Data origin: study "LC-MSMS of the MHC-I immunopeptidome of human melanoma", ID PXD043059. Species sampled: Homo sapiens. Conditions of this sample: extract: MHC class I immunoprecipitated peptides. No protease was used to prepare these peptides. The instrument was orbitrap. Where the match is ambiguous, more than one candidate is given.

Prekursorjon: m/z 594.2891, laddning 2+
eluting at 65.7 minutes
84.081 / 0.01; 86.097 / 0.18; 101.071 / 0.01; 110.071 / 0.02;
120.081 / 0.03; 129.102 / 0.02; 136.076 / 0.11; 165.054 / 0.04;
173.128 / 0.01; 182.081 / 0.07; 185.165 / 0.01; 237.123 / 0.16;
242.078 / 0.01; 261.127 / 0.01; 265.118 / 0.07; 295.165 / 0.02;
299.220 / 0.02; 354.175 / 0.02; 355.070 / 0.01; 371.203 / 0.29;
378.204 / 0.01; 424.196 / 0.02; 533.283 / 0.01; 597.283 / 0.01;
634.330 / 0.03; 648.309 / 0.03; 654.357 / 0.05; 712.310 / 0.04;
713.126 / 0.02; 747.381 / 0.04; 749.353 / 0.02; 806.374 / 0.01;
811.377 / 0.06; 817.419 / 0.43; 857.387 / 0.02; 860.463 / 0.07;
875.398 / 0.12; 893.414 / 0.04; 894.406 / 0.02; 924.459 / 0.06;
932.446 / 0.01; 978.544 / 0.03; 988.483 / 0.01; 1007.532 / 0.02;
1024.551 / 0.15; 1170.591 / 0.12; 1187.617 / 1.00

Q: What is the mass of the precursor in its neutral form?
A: 1186.564 Da, found by subtracting 1.00728 from the m/z and multiplying the difference by 2.

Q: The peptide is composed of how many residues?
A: The peptide is 11 residues long.

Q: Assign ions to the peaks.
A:
86.097	immonium L/I
875.398	b9-H2O+
136.076	immonium Y
182.081	y1+
893.414	b9+
634.330	b6+
295.165	y2+
110.071	immonium H
424.196	b4+
749.353	b7+
806.374	b8+
101.071	immonium Q
261.127	b5++
988.483	b10-H2O+
932.446	y9-NH3+

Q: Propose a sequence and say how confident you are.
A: HTQGPLDGSLY
Confidence: very high
Lower-ranked matches: -
Probably mixed in: TYLVDM[Oxidation]QRF/2 at m/z 594.79, with b2+ 265.118, b3+ 378.204, y4+ 597.283, y5+ 712.310, y6+ 811.377, y7+ 924.459